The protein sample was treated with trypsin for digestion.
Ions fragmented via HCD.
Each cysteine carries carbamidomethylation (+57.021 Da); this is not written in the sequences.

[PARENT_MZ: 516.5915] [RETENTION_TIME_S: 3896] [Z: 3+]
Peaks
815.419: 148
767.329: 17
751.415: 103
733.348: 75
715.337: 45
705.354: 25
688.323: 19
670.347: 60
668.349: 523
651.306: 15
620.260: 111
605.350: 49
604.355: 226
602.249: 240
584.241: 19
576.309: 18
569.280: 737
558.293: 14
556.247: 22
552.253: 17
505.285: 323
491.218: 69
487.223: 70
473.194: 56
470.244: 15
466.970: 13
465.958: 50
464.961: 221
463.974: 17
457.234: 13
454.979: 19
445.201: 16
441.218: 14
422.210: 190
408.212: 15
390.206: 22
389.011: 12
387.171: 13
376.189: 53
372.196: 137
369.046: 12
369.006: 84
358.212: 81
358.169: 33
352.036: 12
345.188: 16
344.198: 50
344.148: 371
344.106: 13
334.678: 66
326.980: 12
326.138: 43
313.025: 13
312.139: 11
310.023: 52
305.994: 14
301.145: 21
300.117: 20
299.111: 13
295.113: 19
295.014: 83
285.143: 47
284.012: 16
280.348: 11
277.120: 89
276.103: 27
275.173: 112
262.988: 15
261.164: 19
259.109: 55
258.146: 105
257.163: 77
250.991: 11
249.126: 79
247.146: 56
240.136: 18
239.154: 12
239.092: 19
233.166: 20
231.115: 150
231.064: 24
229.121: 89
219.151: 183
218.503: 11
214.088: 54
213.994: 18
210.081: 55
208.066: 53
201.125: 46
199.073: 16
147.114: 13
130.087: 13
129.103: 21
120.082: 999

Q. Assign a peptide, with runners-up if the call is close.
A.
* EFLDDLFVFM[Oxidation]QK - 99%

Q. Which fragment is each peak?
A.
y1+: 147.11
y2+: 275.17
y3+: 422.21
y4+: 569.28
y4++: 285.14
y5+: 668.35
y5++: 334.68
y6+: 815.42
y6++: 408.21
b2+: 277.12
b3+: 390.21
b5+: 620.26
b6+: 733.35
y1-H2O+: 129.10
y1-NH3+: 130.09
y2-H2O+: 257.16
y2-NH3+: 258.15
y3-CH4SO+: 358.21
y4-NH3+: 552.25
y6-CH4SO+: 751.42
b2-H2O+: 259.11
b3-H2O+: 372.20
b4-H2O+: 487.22
b5-H2O+: 602.25
b6-H2O+: 715.34
a2+: 249.13
a6+: 705.35
LD-CO internal: 201.13
FV-CO internal: 219.15
LD internal: 229.12
DD internal: 231.06
FL-CO internal: 233.17
FV internal: 247.15
FL internal: 261.16
M[Oxidation]Q internal: 276.10
FM[Oxidation] internal: 295.11
LDD internal: 344.15
FLD internal: 376.19
LDDL internal: 457.23
FLDD internal: 491.22
immonium F: 120.08